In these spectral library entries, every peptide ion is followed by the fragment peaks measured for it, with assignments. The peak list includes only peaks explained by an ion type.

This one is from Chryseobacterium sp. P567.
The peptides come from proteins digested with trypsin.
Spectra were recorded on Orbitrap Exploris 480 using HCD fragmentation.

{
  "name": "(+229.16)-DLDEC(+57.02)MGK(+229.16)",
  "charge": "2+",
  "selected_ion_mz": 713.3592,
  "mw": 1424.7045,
  "ms2": [[230.170,1000,"intact tag"],[345.197,659,"b1"],[376.275,448,"y1"],[430.286,137,"a2"],[433.297,401,"y2"],[458.281,209,"b2"],[564.337,242,"y3"],[573.307,991,"b3"],[674.357,93,"a4"],[702.350,285,"b4"],[704.352,209,"p-H2O^2"],[724.367,345,"y4"],[834.385,173,"a5"],[853.409,610,"y5"],[862.380,308,"b5"],[965.426,95,"a6"],[968.436,333,"y6"],[993.420,215,"b6"],[1050.439,121,"b7"],[1081.520,367,"y7"]]
}
Confidence: near certain

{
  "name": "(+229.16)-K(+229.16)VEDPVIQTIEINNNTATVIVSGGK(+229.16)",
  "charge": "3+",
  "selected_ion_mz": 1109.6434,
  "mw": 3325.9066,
  "ms2": [[215.139,72,"int(TI)"],[229.093,65,"int(NN)"],[230.170,240,"intact tag"],[376.275,212,"y1"],[408.272,78,"b3^2"],[433.297,163,"y2"],[465.786,941,"b4^2"],[472.241,65,"int(QTIE)"],[490.318,528,"y3"],[514.313,116,"b5^2"],[563.847,694,"b6^2"],[577.350,978,"y4"],[587.427,101,"b1"],[620.389,663,"b7^2"],[676.418,890,"y5"],[684.418,848,"b8^2"],[725.936,963,"b9-H2O^2"],[734.942,775,"b9^2"],[782.478,326,"b10-H2O^2"],[789.502,938,"y6"],[791.483,191,"b10^2"],[815.537,140,"b3"],[847.495,75,"b11-NH3^2"],[856.004,1000,"b11^2"],[888.570,391,"y7"],[912.548,177,"b12^2"],[930.565,976,"b4"],[969.568,118,"b13^2"],[989.618,483,"y8"],[1026.590,89,"b14^2"],[1060.655,400,"y9"],[1083.614,65,"b15^2"],[1098.697,102,"a6"],[1125.621,66,"b16-NH3^2"],[1126.686,366,"b6"],[1161.704,253,"y10"],[1239.769,374,"b7"],[1275.746,171,"y11"],[1367.833,189,"b8"],[1389.789,135,"y12"],[1468.878,101,"b9"],[1486.809,84,"y13-NH3"],[1503.831,245,"y13"],[1581.960,103,"b10"],[1616.914,81,"y14"],[1711.002,134,"b11"],[1745.958,82,"y15"]]
}
Confidence: near certain